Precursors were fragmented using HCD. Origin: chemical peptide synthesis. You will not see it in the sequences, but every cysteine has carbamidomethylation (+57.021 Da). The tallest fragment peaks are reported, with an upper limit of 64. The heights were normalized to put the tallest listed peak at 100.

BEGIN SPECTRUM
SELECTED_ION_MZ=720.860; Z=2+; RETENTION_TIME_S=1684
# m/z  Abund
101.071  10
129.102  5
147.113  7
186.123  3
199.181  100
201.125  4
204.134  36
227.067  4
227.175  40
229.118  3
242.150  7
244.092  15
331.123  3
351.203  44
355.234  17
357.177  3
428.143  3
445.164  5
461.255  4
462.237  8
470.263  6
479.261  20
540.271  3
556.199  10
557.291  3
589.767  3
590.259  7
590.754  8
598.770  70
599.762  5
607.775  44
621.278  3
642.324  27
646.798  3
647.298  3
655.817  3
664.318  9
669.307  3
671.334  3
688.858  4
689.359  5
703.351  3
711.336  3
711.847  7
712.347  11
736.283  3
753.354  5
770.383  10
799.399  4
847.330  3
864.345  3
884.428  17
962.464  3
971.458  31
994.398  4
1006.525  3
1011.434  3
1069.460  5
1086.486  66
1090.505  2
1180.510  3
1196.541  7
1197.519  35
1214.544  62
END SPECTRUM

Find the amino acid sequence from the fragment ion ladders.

Taking the precursor at m/z 720.860 with its charge of 2+, we get a neutral mass of 1439.705 Da.

From the C-terminus, the y series, with water plus one proton (19.018) as its origin:
y1 147.113: +128.095 = K
y2 204.134: +57.021 = G
y3 351.203: +147.069 = F
y4 479.261: +128.058 = Q
y5 642.324: +163.063 = Y
y6 770.383: +128.059 = Q
y7 884.428: +114.045 = N
y8 971.458: +87.030 = S
y9 1086.486: +115.028 = D
y10 1214.544: +128.058 = Q
Beyond the last y ion, up to the whole peptide (MH+): 226.17 = tentatively L/I + L/I

The b series is read from the N-terminus and starts from a proton (1.007):
b2 227.175: +226.168 = tentatively L/I + L/I
b3 355.234: +128.059 = Q
b4 470.263: +115.029 = D
b5 557.291: +87.028 = S
b6 671.334: +114.043 = N
b7 799.399: +128.065 = Q
b8 962.464: +163.065 = Y

From these steps alone: (226.168 Da)QDSNQYQFGK.

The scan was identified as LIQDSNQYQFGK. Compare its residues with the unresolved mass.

- LI: calculated 226.168, observed 226.168
The whole peptide comes to 1439.704 Da, against 1439.705 measured.

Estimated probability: 99%
Fragment ions: 101.071 [immonium Q], 129.102 [y1-H2O], 147.113 [y1], 186.123 [y2-H2O], 199.181 [a2], 204.134 [y2], 227.175 [b2], 242.150 [int(IQ)], 244.092 [int(QD)], 331.123 [int(QDS)], 351.203 [y3], 355.234 [b3], 357.177 [int(IQD)], 445.164 [int(QDSN)], 462.237 [y4-NH3], 470.263 [b4], 479.261 [y4], 540.271 [b5-NH3], 557.291 [b5], 598.770 [y10-H2O(2+)], 607.775 [y10(2+)], 642.324 [y5], 664.318 [y11(2+)], 671.334 [b6], 712.347 [prec-NH3(2+)], 753.354 [y6-NH3], 770.383 [y6], 799.399 [b7], 884.428 [y7], 962.464 [b8], 971.458 [y8], 1069.460 [y9-NH3], 1086.486 [y9], 1196.541 [y10-H2O], 1197.519 [y10-NH3], 1214.544 [y10]